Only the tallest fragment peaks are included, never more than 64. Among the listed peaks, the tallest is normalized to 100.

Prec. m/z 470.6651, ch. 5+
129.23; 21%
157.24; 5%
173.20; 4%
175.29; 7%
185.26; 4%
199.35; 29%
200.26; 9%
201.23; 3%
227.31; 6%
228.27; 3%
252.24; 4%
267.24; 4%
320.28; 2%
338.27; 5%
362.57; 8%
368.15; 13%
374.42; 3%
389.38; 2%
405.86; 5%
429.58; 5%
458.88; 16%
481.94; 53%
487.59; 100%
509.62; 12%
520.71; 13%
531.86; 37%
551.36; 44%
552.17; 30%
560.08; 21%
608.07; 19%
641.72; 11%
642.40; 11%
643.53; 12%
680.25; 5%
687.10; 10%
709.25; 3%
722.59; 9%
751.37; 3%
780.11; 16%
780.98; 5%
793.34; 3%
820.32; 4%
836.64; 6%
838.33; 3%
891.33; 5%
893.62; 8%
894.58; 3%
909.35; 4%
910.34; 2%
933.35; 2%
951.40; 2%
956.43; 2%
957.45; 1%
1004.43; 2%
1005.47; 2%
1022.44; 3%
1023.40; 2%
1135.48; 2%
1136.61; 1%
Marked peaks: y1 175.29, y3 389.38, y9^2 458.88, y10^2 487.59, y11^2 551.36, y11^3 368.15, y12^2 608.07, y13^2 643.53, y14^2 687.10, y15^2 722.59, y15^3 481.94, y16^2 780.11, y16^3 520.71, y17^2 836.64, y18^2 893.62, y19^3 641.72, b2 227.31, b11 1135.48, y6-NH3 642.40, a2 199.35, b11 isotope 1136.61
ID: LLAEHNLDASAIKGTGVGGRLTR
Assignment confidence: 99%
Other candidates: none close
Modifications: none; Matched intensity: 62%; Measured neutral mass: 2348.289 Da

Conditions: Digest: trypsin. Recorded with HCD fragmentation (instrument: Orbitrap Fusion). Fragment tolerance: 0.5 m/z.